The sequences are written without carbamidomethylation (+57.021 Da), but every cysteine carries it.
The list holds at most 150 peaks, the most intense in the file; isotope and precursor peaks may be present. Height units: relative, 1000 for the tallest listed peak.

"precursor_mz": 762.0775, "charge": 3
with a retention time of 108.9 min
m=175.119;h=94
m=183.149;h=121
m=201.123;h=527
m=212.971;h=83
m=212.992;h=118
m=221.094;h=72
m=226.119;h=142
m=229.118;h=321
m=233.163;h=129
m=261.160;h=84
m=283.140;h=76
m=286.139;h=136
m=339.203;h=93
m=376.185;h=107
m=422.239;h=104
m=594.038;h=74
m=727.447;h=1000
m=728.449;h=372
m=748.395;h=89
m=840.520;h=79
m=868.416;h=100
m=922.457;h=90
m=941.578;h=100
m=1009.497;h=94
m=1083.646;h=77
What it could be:
1. DLGYETPSPIQAATIPTLLAGR (prob. 0.90)
PTMs: none | Chemical formula: C102H166N26O33 | Mass error: -0.2 ppm | Intensity explained: 67% | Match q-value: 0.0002 | Precursor neutral mass: 2283.211 Da | Order not shown by the fragments: D1-L2, Y4-Q11, P16-G21
Annotation: {"175.12": "y1", "727.45": "y7", "840.52": "y8", "941.58": "y9", "1083.65": "y11", "229.12": "b2", "286.14": "b3", "201.12": "a2", "221.09": "internal-GY", "339.20": "internal-PIQ", "728.45": "y7 iso1"}

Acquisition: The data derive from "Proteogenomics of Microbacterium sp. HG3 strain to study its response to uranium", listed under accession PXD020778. The origin of the sample is Microbacterium sp. Recorded for this sample: strain: HG3. The protease used was trypsin. Spectra from Q Exactive HF.